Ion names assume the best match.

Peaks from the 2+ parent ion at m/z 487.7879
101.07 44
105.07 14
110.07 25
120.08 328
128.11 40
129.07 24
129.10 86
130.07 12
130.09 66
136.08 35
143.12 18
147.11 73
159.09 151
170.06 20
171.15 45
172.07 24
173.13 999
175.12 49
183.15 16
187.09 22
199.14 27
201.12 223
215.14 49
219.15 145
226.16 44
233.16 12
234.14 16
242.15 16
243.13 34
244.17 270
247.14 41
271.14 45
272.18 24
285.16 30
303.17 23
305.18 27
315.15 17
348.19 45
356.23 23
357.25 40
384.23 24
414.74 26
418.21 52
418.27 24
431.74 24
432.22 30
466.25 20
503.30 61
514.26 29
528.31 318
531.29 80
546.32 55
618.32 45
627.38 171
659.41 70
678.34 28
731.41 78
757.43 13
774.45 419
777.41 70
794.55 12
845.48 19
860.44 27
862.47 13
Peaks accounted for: 147.11 (y1 +K), 244.17 (y2 +P), 357.25 (y3 +L), 528.31 (y5 +GN), 627.38 (y6 +V), 774.45 (y7 +F), 201.12 (b2 +SI), 348.19 (b3 +F), 618.32 (b6 +VGN), 731.41 (b7 +L), 129.10 (y1-H2O), 130.09 (y1-NH3), 226.16 (y2-H2O), 757.43 (y7-NH3), 173.13 (a2), 172.07 (internal GN), 219.15 (internal FV-CO), 247.14 (internal FV), 271.14 (internal VGN), 285.16 (internal GNL), 384.23 (internal VGNL), 418.21 (internal FVGN), 120.08 (imm. F)
Putative peptide: SIFVGNLPK
Match probability: 99%
Modifications: none | Calculated mass: 973.5597 Da | Matched intensity: 72% | Protein match: RNA-binding protein, putative (Tb08.11J15.100, Q57YP5) | Organism: Trypanosoma brucei | Order taken from the database: S1-I2, G5-N6

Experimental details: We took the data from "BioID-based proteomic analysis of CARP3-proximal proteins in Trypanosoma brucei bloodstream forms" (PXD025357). Biological source: Trypanosoma brucei. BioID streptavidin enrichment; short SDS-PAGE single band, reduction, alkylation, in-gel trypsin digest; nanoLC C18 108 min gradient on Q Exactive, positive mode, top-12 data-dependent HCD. Sample details: material: cells; time: bloodstream form. Cleavage enzyme: trypsin. Instrument | Q Exactive. Peaks come from MaxQuant's processed lists, in which most multiply charged fragments are given as 1+.